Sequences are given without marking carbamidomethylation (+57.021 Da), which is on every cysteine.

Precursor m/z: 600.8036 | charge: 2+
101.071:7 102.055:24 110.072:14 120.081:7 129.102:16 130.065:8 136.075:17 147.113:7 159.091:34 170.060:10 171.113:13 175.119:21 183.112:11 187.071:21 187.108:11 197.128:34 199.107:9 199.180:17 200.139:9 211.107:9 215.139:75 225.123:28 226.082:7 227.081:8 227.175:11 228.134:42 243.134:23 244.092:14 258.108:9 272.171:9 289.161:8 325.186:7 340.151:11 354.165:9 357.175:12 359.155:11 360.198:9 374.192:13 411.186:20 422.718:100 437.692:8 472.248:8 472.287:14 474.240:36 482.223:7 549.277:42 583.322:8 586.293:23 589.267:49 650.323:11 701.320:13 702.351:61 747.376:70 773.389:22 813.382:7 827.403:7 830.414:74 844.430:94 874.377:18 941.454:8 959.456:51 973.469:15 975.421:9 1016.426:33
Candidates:
1) INEPPTPYNR | almost certain, 99%
Share of listed intensity explained: 36%
Bonds covered: 7 of 9
From protein: Protein phosphatase inhibitor 2-like (LOC116294811, A0A6P8I0D8)
Precursor neutral mass: 1199.593 Da
Residues whose order the peaks leave open: I1-N2, P7-Y8
Peaks accounted for: y_7++ = 422.718, y_7+ = 844.430, y_6+ = 747.376, b_2+ = 228.134, y_4+ = 549.277, imm(E) = 102.055, y_1+ = 175.119, imm(Y) = 136.075, y_8+ = 973.469, y_6++ = 374.192, b_3+ = 357.175, y_5+ = 650.323, b_3-NH3+ = 340.151, b_2-NH3+ = 211.107, a_2+ = 200.139, y_2+ = 289.161, y_7-NH3+ = 827.403

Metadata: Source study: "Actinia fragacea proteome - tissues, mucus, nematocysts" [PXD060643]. Biological source: Actinia fragacea. Recorded for this sample: extract: SDT buffer protein extract, trypsin digest. Proteolysis: trypsin. Instrument for these spectra: Q Exactive HF.